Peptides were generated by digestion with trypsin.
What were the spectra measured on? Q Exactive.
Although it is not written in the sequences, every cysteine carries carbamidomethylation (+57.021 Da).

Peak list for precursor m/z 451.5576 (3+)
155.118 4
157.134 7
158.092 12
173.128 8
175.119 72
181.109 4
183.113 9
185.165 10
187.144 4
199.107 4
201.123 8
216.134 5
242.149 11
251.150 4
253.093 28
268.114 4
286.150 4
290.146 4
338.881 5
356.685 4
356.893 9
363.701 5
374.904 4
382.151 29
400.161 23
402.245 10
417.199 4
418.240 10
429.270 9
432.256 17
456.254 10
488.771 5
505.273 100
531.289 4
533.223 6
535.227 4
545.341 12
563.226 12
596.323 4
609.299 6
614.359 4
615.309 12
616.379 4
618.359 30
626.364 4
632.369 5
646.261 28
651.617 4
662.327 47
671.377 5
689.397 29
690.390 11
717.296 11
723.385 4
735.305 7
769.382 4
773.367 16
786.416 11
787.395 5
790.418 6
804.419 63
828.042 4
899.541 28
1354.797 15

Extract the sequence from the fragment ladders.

From precursor m/z 451.5576 and charge 3+, the neutral mass comes to 1351.651 Da.

y ladder from the C-terminus, baseline water + proton = 19.018:
y1 175.119: +156.101 = R
y2 290.146: +115.027 = D
y3 418.240: +128.094 = K
y4 505.273: +87.033 = S
y5 618.359: +113.086 = L/I
y6 689.397: +71.038 = A
Subtracting the last y ion from MH+: 663.26 = an open gap

b ions in order from the N-terminus, measured from a proton (1.007):
b2 253.093: +252.086 = a gap that fits D + H (order open)
b3 400.161: +147.068 = F
b4 563.226: +163.065 = Y
b6 735.305: +172.079 = a gap that fits A + T (order open)

Joining the ladders at b 563.226 and y 689.397: 101.04 = T

These steps get as far as [252.086]FYTALSKDR, leaving the gaps open. Leu and Ile weigh the same, so both are written L.

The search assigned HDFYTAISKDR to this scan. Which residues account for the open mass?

- HD: calculated 252.086, observed 252.086
Total: 1351.652 Da calculated, 1351.651 Da from the precursor.

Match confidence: near certain
Annotation: [(505.273, "y4"), (175.119, "y1"), (618.359, "y5"), (689.397, "y6"), (382.151, "b3-H2O"), (253.093, "b2"), (646.261, "b5-H2O"), (400.161, "b3"), (158.092, "y1-NH3"), (563.226, "b4"), (717.296, "b6-H2O"), (418.240, "y3"), (183.113, "IS-H2O internal"), (201.123, "IS internal"), (173.128, "IS-CO internal"), (735.305, "b6"), (671.377, "y6-H2O"), (216.134, "SK internal"), (535.227, "a4"), (290.146, "y2")]